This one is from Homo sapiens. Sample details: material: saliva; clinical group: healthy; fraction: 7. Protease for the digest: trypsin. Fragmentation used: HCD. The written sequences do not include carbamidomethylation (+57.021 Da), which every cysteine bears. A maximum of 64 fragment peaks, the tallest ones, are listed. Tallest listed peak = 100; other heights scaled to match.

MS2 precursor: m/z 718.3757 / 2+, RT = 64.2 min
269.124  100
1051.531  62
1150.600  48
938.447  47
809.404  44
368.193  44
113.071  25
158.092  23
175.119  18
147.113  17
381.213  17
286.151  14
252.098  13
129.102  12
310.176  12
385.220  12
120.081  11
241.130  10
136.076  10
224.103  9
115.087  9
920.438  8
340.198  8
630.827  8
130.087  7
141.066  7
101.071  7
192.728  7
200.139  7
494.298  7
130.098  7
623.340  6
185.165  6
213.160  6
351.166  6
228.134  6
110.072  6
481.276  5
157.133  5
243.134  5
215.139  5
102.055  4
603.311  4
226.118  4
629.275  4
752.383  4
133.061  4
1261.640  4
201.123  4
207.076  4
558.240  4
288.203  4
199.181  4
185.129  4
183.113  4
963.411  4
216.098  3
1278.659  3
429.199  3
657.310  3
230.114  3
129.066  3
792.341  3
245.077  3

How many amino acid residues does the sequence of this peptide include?
12 residues in total.

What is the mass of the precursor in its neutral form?
By the relation M = (m/z − 1.00728) × 2, M is 1434.737 Da.

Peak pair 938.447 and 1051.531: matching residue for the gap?
Observed difference: 113.084. Matching residue: leucine or isoleucine (L/I). Residue mass: 113.084.

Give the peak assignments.
147.113 -> y1 | 310.176 -> y2 | 381.213 -> y3 | 494.298 -> y4 | 623.340 -> y5 | 752.383 -> y6 | 809.404 -> y7 | 938.447 -> y8 | 1051.531 -> y9 | 1150.600 -> y10 | 1278.659 -> y11 | 286.151 -> b2 | 385.220 -> b3 | 129.102 -> y1-H2O | 130.087 -> y1-NH3 | 920.438 -> y8-H2O | 1261.640 -> y11-NH3 | 630.827 -> y11-H2O^2 | 269.124 -> b2-NH3 | 368.193 -> b3-NH3 | 481.276 -> b4-NH3 | 130.098 -> a1 | 157.133 -> IA-CO internal | 185.129 -> IA internal | 185.165 -> VL-CO internal | 200.139 -> QV-CO internal | 213.160 -> VL internal | 215.139 -> LE-CO internal | 228.134 -> QV internal | 243.134 -> LE internal | 429.199 -> LEGE internal | 101.071 -> immonium Q | 102.055 -> immonium E | 136.076 -> immonium Y

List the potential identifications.
R(+0.98)QVLEGEEIAYK
Match confidence: firm, 99%

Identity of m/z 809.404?
m/z 809.404 is y7: the last 7 residues (GEEIAYK), charge 1+.

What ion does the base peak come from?
Ion b2-NH3 is the peak at m/z 269.124: the first 2 residues (RQ), charge 1+ after loss of ammonia.

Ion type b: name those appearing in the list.
b2 and b3.